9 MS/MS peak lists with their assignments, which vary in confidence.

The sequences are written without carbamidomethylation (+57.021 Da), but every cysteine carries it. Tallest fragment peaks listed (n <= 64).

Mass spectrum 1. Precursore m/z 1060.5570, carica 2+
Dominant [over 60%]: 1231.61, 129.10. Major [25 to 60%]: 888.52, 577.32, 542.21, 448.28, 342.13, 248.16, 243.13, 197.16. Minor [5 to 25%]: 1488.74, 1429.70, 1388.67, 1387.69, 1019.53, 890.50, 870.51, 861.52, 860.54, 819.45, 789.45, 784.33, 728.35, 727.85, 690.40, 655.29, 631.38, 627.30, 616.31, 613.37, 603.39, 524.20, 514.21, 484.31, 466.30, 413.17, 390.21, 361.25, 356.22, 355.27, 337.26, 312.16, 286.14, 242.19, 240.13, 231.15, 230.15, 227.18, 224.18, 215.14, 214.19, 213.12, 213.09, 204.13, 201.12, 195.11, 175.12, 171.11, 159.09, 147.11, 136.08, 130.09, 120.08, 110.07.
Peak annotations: {"y1": 147.11, "y2": 248.16, "y3": 361.25, "y4": 448.28, "y5": 577.32, "y6": 690.40, "y7": 819.45, "y8": 890.50, "y9": 1019.53, "y11": 1231.61, "y11^2": 616.31, "y13": 1387.69, "y14": 1488.74, "b2": 242.19, "b3": 355.27, "b4": 484.31, "b5": 631.38, "b7": 789.45, "b8": 888.52, "y1-H2O": 129.10, "y1-NH3": 130.09, "y2-H2O": 230.15, "b2-H2O": 224.18, "b3-H2O": 337.26, "b4-H2O": 466.30, "b5-H2O": 613.37, "b8-H2O": 870.51, "a2": 214.19, "a5": 603.39, "SL internal": 201.12, "PD internal": 213.09, "LT internal": 215.14, "LL internal": 227.18, "LE internal": 243.13, "VPD internal": 312.16, "PDE internal": 342.13, "LLE internal": 356.22, "LEF internal": 390.21, "PDEA internal": 413.17, "PDEAE internal": 542.21, "PDEAEI internal": 655.29, "Imm-F": 120.08}
Candidate: KLLEFTGVPDEAEIESLTK as its M+1 isotope, secure
Cleavages seen: 16 of 18

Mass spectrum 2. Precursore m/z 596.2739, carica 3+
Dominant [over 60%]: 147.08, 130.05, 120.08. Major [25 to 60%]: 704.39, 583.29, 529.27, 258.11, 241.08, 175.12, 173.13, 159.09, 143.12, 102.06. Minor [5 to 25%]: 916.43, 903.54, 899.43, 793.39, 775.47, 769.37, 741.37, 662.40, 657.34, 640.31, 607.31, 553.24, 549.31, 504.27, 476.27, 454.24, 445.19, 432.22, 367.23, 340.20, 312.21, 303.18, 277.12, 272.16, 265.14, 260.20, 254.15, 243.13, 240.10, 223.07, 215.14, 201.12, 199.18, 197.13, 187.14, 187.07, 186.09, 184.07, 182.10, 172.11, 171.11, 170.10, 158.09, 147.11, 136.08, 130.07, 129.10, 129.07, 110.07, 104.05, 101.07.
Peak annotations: {"y1": 175.12, "y4": 476.27, "y5": 607.31, "y6": 793.39, "b2": 187.07, "y1-NH3": 158.09, "Imm-Q": 101.07, "Imm-M": 104.05, "Imm-F": 120.08, "Imm-W": 159.09}
Candidate: ADQGMSFQQWMGMLR as its M+1 isotope, favoured

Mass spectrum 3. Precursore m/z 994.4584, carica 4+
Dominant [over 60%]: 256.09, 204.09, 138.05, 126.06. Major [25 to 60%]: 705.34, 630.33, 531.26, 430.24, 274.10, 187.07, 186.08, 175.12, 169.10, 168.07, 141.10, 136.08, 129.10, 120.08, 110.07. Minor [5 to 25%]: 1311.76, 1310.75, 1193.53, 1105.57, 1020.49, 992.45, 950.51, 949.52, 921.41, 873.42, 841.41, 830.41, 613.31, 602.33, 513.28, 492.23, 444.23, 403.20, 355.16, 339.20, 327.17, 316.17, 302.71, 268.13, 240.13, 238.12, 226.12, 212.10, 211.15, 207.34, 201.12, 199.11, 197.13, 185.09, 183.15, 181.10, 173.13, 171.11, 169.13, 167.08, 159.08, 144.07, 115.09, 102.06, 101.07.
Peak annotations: {"y1": 175.12, "y4": 492.23, "y7": 705.34, "y9": 921.41, "y10": 992.45, "y12": 1193.53, "Imm-Q": 101.07, "Imm-E": 102.06, "Imm-H": 110.07, "Imm-F": 120.08, "Imm-Y": 136.08}
Candidate: YSNVSFIGAQRPHGTPDPVSAVGSLY(+79.97)SNASEGGVGMER as its M+1 isotope, outside chance; else YSNVS(+79.97)FIGAQRPHGTPDPVSAVGSLYSNASEGGVGMER as its M+1 isotope, outside chance; else YS(+79.97)NVSFIGAQRPHGTPDPVSAVGSLYSNASEGGVGMER as its M+1 isotope, outside chance; else YSNVSFIGAQRPHGT(+79.97)PDPVSAVGSLYSNASEGGVGMER as its M+1 isotope, outside chance
The doubt is over which residue is modified.

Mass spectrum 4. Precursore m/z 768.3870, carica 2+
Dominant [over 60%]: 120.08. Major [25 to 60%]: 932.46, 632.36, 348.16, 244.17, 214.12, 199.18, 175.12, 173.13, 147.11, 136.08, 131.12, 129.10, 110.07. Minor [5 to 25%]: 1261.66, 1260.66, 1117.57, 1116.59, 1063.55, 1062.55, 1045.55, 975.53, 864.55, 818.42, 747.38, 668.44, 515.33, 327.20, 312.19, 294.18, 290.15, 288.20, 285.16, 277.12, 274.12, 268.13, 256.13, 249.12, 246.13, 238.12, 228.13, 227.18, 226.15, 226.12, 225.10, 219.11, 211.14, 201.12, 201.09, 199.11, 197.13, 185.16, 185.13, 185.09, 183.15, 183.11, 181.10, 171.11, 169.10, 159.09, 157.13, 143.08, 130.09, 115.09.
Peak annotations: {"y1": 175.12, "y2": 288.20, "y5": 632.36, "y6": 747.38, "y7": 818.42, "y8": 932.46, "y9": 1045.55, "y10": 1116.59, "b2": 143.08, "b3": 290.15, "a2": 115.09, "AFE internal": 348.16, "Imm-F": 120.08}
Candidate: AAFEAINADCAILR as its M+1 isotope, secure
Cleavages seen: 10 of 13

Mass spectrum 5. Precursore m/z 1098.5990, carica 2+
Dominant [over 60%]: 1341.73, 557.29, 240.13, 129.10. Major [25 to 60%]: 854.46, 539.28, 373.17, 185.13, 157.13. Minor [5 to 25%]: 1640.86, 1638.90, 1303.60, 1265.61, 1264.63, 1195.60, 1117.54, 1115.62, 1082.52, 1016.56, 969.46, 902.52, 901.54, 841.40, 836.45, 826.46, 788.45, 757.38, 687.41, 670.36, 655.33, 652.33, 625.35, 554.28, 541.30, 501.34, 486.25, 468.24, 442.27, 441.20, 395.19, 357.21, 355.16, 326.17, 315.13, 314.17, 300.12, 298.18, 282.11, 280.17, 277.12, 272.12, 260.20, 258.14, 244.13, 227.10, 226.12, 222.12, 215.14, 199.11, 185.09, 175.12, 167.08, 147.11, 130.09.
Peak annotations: {"y1": 147.11, "y2": 260.20, "y4": 501.34, "y6": 687.41, "y7": 788.45, "y8": 901.54, "y9": 1016.56, "y12": 1341.73, "y15": 1638.90, "b2": 185.13, "b3": 314.17, "b4": 442.27, "b5": 557.29, "b8": 854.46, "y1-H2O": 129.10, "y1-NH3": 130.09, "b5-H2O": 539.28, "b8-H2O": 836.45, "a2": 157.13, "PS-H2O internal": 167.08, "PS internal": 185.09, "PE-CO internal": 199.11, "LT internal": 215.14, "PE internal": 227.10, "EK-H2O internal": 240.13, "KD internal": 244.13, "EK internal": 258.14, "PSI-H2O internal": 280.17, "DPS-H2O internal": 282.11, "PSI internal": 298.18, "DPS internal": 300.12, "GEQ internal": 315.13, "PEV internal": 326.17, "EKD-H2O internal": 355.16, "EKD internal": 373.17, "PEVD internal": 441.20, "LEKD internal": 486.25, "PEVDLT internal": 655.33}
Candidate: ALEKDPSIPEVDLTGEQLLK as its M+1 isotope, secure
Cleavages seen: 12 of 19

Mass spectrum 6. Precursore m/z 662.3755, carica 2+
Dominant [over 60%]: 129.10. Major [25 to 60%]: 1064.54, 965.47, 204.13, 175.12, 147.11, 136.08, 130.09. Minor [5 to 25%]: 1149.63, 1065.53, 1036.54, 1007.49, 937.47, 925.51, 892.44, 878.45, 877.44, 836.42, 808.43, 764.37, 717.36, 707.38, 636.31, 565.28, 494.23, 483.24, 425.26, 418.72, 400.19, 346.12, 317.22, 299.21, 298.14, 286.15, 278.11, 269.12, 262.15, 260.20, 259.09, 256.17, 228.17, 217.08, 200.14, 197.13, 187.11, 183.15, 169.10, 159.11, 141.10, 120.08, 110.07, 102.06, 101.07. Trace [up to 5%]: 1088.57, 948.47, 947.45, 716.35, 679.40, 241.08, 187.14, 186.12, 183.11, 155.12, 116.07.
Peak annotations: {"y1": 147.11, "y2": 204.13, "y3": 317.22, "b2": 200.14, "b3": 299.21, "b8": 892.44, "y1-H2O": 129.10, "y1-NH3": 130.09, "y2-H2O": 186.12, "y2-NH3": 187.11, "b2-NH3": 183.11, "Imm-Y": 136.08}
Candidate: KAVNTTYNLLGK as its M+2 isotope, favoured; else KAVNTTYN(+0.98)LLGK as its M+1 isotope, outside chance; else KAVN(+0.98)TTYNLLGK as its M+1 isotope, outside chance
Either deamidation, or the instrument picked a heavier isotope.

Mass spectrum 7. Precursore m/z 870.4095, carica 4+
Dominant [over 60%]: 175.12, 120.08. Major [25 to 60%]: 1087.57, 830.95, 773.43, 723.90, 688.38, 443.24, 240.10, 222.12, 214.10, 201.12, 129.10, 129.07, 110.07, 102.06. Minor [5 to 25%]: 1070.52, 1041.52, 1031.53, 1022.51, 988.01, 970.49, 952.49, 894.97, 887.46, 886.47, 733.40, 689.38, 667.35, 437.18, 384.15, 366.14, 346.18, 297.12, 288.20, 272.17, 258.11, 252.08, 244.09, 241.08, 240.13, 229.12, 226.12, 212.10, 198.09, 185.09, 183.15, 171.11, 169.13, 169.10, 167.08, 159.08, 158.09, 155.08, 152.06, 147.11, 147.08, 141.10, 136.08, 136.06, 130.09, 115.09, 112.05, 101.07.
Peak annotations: {"y1": 175.12, "y12^2": 688.38, "y13^2": 723.90, "y14^2": 773.43, "y15^2": 830.95, "y16^2": 894.97, "y17^2": 952.49, "y18^2": 988.01, "y19^2": 1031.53, "b2": 258.11, "y1-NH3": 158.09, "y16-NH3^2": 886.47, "y19-H2O^2": 1022.51, "b2-H2O": 240.10, "b2-NH3": 241.08, "b3-H2O": 297.12, "b4-H2O": 384.15, "a1": 102.06, "SA internal": 159.08, "VA internal": 171.11, "DQ internal": 244.09, "Imm-Q": 101.07, "Imm-F": 120.08}
Candidate: EQGSAS(+79.97)SRPTTSFSADQDVASSATTLIEELRR as its M+1 isotope, outside chance; else EQGSASS(+79.97)RPTTSFSADQDVASSATTLIEELRR as its M+1 isotope, outside chance; else EQGSASSRPTTS(+79.97)FSADQDVASSATTLIEELRR as its M+1 isotope, outside chance; else EQGSASSRPT(+79.97)TSFSADQDVASSATTLIEELRR as its M+1 isotope, outside chance
The doubt is over which residue is modified.

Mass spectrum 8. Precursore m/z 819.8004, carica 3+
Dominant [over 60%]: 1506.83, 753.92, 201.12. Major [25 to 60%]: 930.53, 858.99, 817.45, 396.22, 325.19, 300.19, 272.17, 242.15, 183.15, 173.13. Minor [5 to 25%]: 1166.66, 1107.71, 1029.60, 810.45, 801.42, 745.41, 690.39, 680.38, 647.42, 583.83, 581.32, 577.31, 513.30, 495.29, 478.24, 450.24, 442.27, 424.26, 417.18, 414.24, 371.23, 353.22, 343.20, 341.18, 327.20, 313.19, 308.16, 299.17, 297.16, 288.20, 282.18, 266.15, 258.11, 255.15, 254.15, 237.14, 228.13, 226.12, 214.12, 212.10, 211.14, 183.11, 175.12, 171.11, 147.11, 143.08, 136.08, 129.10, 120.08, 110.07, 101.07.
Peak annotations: {"y1": 175.12, "y2": 272.17, "y5": 581.32, "y6": 680.38, "y7": 817.45, "y8": 930.53, "y9": 1029.60, "y10": 1166.66, "y10^2": 583.83, "y14": 1506.83, "y14^2": 753.92, "y16^2": 858.99, "b2": 201.12, "b3": 300.19, "b4": 371.23, "b5": 442.27, "b6": 513.30, "y2-NH3": 255.15, "b2-H2O": 183.11, "b3-H2O": 282.18, "b4-H2O": 353.22, "b5-H2O": 424.26, "b6-H2O": 495.29, "a2": 173.13, "AA internal": 143.08, "VA internal": 171.11, "PI-CO internal": 183.15, "PI internal": 211.14, "NP internal": 212.10, "AAA internal": 214.12, "LN internal": 228.13, "VH internal": 237.14, "VAA internal": 242.15, "ALN internal": 299.17, "VAAA internal": 313.19, "LNP internal": 325.19, "AAAL internal": 327.20, "PSGV internal": 341.18, "ALNP internal": 396.22, "PSGVH internal": 478.24, "PSGVHV internal": 577.31, "Imm-H": 110.07}
Candidate: TVVAAALNPIPSGVHVIHVTAHPR as its M+1 isotope, probable; else TVVAAALN(+0.98)PIPSGVHVIHVTAHPR, outside chance
Either deamidation, or the instrument picked a heavier isotope.
Cleavages seen: 15 of 23

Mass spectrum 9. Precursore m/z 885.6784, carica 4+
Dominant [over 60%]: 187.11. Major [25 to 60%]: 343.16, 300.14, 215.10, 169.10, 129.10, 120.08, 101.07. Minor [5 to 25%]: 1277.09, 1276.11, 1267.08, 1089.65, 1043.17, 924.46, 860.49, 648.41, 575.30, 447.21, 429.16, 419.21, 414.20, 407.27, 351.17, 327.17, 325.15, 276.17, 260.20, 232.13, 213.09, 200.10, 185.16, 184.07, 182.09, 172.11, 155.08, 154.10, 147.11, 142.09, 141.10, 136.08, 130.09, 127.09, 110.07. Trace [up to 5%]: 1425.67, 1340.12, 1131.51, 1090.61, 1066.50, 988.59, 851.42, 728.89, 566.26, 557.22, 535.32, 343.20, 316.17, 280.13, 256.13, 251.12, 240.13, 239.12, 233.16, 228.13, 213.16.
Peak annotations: {"y1": 147.11, "y2": 260.20, "y3": 407.27, "y4": 535.32, "y5": 648.41, "y7": 860.49, "y8": 988.59, "y9": 1089.65, "y12^2": 728.89, "y15^2": 924.46, "y21^2": 1276.11, "b2": 215.10, "b3": 343.16, "b4": 414.20, "b23^2": 1340.12, "y1-H2O": 129.10, "y1-NH3": 130.09, "y21-H2O^2": 1267.08, "b3-H2O": 325.15, "a2": 187.11, "AP-CO internal": 141.10, "AP internal": 169.10, "QA-CO internal": 172.11, "QA internal": 200.10, "PD internal": 213.09, "VQ internal": 228.13, "TH internal": 239.12, "APA internal": 240.13, "FK internal": 276.17, "PAM internal": 300.14, "PSDE internal": 429.16, "PAMF internal": 447.21, "PSDEQ internal": 557.22, "PAMFK internal": 575.30, "Imm-Q": 101.07, "Imm-H": 110.07, "Imm-F": 120.08}
Candidate: DVQAPAMFKPSDEQFFEDETHTKPDIQFLK as its M+1 isotope, probable
Cleavages seen: 14 of 29

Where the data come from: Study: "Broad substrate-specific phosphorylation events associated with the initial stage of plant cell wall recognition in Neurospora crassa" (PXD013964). The sample was taken from Neurospora crassa. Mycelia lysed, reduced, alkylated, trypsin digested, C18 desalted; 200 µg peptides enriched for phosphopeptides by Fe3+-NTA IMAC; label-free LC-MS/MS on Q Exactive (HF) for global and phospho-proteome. Proteins were cut into peptides with trypsin.